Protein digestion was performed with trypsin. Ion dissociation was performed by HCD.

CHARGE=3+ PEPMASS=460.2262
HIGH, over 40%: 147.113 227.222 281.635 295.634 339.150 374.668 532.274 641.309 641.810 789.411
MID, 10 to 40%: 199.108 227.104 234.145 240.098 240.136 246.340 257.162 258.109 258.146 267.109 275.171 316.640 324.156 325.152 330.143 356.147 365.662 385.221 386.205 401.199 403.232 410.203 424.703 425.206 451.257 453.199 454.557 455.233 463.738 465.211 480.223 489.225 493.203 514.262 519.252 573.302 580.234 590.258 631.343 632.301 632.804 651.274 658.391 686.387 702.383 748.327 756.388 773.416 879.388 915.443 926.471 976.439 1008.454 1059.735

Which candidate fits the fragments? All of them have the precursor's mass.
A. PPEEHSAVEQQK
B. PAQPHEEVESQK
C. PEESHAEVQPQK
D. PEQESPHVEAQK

Candidate A.

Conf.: 99%
Explained peaks: [(641.810, "y(11)^2+ isotope"), (147.113, "y(1)"), (789.411, "y(7)"), (339.150, "b(6)^2+"), (532.274, "y(4)"), (641.309, "y(11)^2+"), (295.634, "b(5)^2+"), (374.668, "b(7)^2+"), (227.104, "internal PE"), (258.146, "y(2)-NH3"), (330.143, "b(6)-H2O^2+"), (631.343, "y(5)"), (453.199, "b(4)"), (365.662, "b(7)-H2O^2+"), (702.383, "y(6)"), (748.327, "b(7)"), (425.206, "a(4)"), (632.804, "y(11)-H2O^2+ isotope"), (240.098, "internal EQ-H2O"), (275.171, "y(2)"), (386.205, "y(3)-NH3"), (356.147, "internal PEE"), (976.439, "b(9)"), (632.301, "y(11)-H2O^2+"), (514.262, "y(4)-H2O"), (257.162, "y(2)-H2O"), (590.258, "b(5)"), (385.221, "y(3)-H2O"), (324.156, "b(3)"), (258.109, "internal EQ"), (651.274, "internal PEEHSA"), (267.109, "internal EH"), (199.108, "internal PE-CO"), (403.232, "y(3)"), (519.252, "y(9)-H2O^2+"), (926.471, "y(8)"), (463.738, "y(8)^2+"), (493.203, "internal PEEH"), (580.234, "internal PEEHS")]